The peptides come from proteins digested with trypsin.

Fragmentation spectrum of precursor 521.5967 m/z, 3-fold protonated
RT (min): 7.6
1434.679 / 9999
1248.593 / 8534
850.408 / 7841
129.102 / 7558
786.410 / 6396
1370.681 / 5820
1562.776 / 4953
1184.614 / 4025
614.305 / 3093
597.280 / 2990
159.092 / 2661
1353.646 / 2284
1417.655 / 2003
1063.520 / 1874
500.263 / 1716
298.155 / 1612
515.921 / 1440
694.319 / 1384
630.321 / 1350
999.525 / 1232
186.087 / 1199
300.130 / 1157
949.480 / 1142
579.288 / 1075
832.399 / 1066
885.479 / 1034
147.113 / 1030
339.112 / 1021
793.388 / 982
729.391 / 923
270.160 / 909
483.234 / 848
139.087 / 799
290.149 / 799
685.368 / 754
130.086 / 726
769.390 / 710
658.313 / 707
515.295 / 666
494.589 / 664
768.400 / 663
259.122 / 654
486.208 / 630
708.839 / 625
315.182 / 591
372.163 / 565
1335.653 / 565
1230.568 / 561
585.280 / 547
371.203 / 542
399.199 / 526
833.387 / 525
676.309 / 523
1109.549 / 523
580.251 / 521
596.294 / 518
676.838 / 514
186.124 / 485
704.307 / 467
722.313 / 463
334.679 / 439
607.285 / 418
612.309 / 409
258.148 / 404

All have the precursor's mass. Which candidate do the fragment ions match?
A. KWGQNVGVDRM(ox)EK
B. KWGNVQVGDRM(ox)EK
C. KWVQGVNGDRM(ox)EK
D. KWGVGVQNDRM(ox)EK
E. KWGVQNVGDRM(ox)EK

Final answer: A, KWGQNVGVDRM(ox)EK.

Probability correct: 99%
Fragment annotation: y1-H2O (129.102), y1-NH3 (130.086), y1 (147.113), Imm-W (159.092), int(GQ) (186.087), y2-H2O (258.148), y4 2+ (290.149), b2-NH3 (298.155), int(GQN) (300.130), b2 (315.182), int(VDR) (371.203), int(GQNV) (399.199), b4-NH3 (483.234), int(WGQN) (486.208), b4 (500.263), y4-CH4SO (515.295), prec-NH3 3+ (515.921), y4 (579.288), y10 2+ (596.294), b5-NH3 (597.280), b5 (614.305), y5-CH4SO (630.321), y5-H2O (676.309), y5 (694.319), b12 2+ (708.839), y6-CH4SO (729.391), y7-CH4SO (786.410), y6 (793.388), y7-H2O (832.399), y7-NH3 (833.387), y7 (850.408), y8-CH4SO (885.479), y8 (949.480), y9-CH4SO (999.525), y9 (1063.520), y11 (1248.593), y12-CH4SO (1370.681), y12-NH3 (1417.655), y12 (1434.679), prec (1562.776)